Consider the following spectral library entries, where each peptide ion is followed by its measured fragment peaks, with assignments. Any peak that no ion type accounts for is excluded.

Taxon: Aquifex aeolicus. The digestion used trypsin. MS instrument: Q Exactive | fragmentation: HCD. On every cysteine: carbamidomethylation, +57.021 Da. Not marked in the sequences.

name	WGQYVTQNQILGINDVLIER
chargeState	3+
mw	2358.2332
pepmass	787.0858
m/z | Relative | label
--- | --- | ---
159.092 | 13 | immonium W
175.119 | 11 | y_1
228.135 | 6 | int(IN)
230.113 | 6 | int(TQ)
243.108 | 10 | int(QN)
304.162 | 7 | y_2
344.156 | 6 | int(TQN)
372.166 | 19 | b_3
417.246 | 10 | y_3
472.213 | 14 | int(TQNQ)
530.332 | 17 | y_4
535.232 | 8 | b_4
606.302 | 9 | a_5
617.272 | 5 | b_5-NH3
629.397 | 20 | y_5
634.297 | 24 | b_5
744.423 | 13 | y_6
858.469 | 47 | y_7
863.415 | 7 | b_7
971.556 | 14 | y_8
977.447 | 5 | b_8
1011.544 | 6 | y_9-NH3
1028.573 | 100 | y_9
1088.478 | 11 | b_9-NH3
1105.507 | 21 | b_9
1141.657 | 76 | y_10
1218.578 | 8 | b_10
1254.747 | 12 | y_11
Confidence: near certain, 99%

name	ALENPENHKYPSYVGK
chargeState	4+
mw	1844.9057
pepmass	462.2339
m/z | Relative | label
--- | --- | ---
157.134 | 100 | a_2
185.094 | 2 | int(PS)
185.128 | 29 | b_2
186.124 | 3 | y_2-H2O
204.134 | 18 | y_2
215.139 | 10 | int(LE-CO)
216.098 | 4 | int(EN-CO)
226.082 | 17 | int(EN-H2O)
227.103 | 3 | int(PE)
243.134 | 6 | int(LE)
244.093 | 8 | int(EN)
252.110 | 2 | int(NH)
303.203 | 9 | y_3
325.679 | 10 | y_6²⁺
341.146 | 2 | int(ENP)
348.156 | 4 | int(YPS)
447.224 | 4 | int(PSYV)
466.267 | 4 | y_4
473.573 | 16 | y_12³⁺
478.203 | 3 | int(PENH)
539.790 | 3 | y_9²⁺
553.299 | 6 | y_5
596.808 | 7 | y_10²⁺
606.299 | 6 | int(PENHK)
650.351 | 30 | y_6
661.328 | 5 | y_11²⁺
700.852 | 4 | y_12-H2O²⁺
701.347 | 7 | y_12-NH3²⁺
709.857 | 46 | y_12²⁺
758.363 | 4 | y_13-NH3²⁺
766.878 | 8 | y_13²⁺
769.364 | 4 | int(PENHKY)
772.365 | 4 | b_13²⁺
813.414 | 14 | y_7
941.509 | 5 | y_8
Confidence: near certain, 99%

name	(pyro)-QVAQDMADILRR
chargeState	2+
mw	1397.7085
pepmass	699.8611
m/z | Relative | label
--- | --- | ---
175.119 | 40 | y_1
199.180 | 10 | int(IL-CO)
200.102 | 9 | int(AQ)
227.176 | 12 | int(IL)
244.093 | 9 | int(QD)
282.145 | 8 | b_3
299.171 | 10 | int(VAQ)
315.131 | 11 | int(AQD)
410.205 | 6 | b_4
427.278 | 6 | y_3-NH3
437.750 | 100 | y_7²⁺
495.260 | 7 | y_8²⁺
525.230 | 31 | b_5
540.361 | 7 | y_4-NH3
557.388 | 33 | y_4
559.294 | 5 | y_9²⁺
594.811 | 9 | y_10²⁺
655.392 | 12 | y_5-NH3
656.271 | 8 | b_6
690.858 | 9 | precursor-H2O²⁺
691.349 | 8 | precursor-NH3²⁺
726.425 | 17 | y_6-NH3
857.466 | 9 | y_7-NH3
874.489 | 5 | y_7
972.496 | 17 | y_8-NH3
989.522 | 5 | y_8
1224.603 | 19 | b_11
Confidence: near certain, 99%